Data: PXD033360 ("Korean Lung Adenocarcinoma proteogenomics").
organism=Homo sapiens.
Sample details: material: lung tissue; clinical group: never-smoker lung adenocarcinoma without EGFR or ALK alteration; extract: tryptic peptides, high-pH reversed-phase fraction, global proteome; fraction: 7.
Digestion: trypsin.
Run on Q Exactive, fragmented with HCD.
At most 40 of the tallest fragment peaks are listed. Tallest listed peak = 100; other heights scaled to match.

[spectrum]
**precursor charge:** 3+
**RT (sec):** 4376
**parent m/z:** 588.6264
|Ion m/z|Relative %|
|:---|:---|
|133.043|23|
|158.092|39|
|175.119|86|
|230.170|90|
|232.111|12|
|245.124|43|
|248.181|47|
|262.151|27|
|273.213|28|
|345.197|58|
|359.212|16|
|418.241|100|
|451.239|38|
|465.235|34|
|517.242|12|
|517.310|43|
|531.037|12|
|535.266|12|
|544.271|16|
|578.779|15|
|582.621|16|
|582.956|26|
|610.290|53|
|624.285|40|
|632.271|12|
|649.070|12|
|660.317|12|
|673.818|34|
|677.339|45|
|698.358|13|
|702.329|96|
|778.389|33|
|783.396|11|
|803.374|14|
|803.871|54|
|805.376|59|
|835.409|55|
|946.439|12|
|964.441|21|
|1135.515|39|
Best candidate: (tmt)-ENRGNEGTC(cam)VGVSR
Confidence in the match: very high, 99%
PTMs: a TMT 6/10/11-plex tag on the N-terminus and carbamidomethylation on C9 | Formula: C66[13C]4H119N24[15N]O26S | Bond coverage: 10 of 13 | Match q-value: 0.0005 | From protein: Probable E3 ubiquitin-protein ligase HERC1 (HERC1, Q15751) | Precursor neutral mass: 1762.857 Da | Order not fixed by the main ion series: N2-R3, G4-E6
Interpreted peaks: 418.241 -> y4, 702.329 -> b11++, 230.170 -> intact tag, 175.119 -> y1, 835.409 -> y8, 677.339 -> y6, 245.124 -> y2-NH3, 517.310 -> y5, 624.285 -> b9++, 1135.515 -> y11, 158.092 -> y1-NH3, 465.235 -> b6++, 673.818 -> b10++, 778.389 -> y7, 262.151 -> y2, 582.956 -> p-NH3+++, 133.043 -> immonium C(cam), 582.621 -> p-H2O+++, 359.212 -> b1, 544.271 -> b8++, 946.439 -> y9-H2O, 660.317 -> y6-NH3, 535.266 -> b8-H2O++, 783.396 -> b5-NH3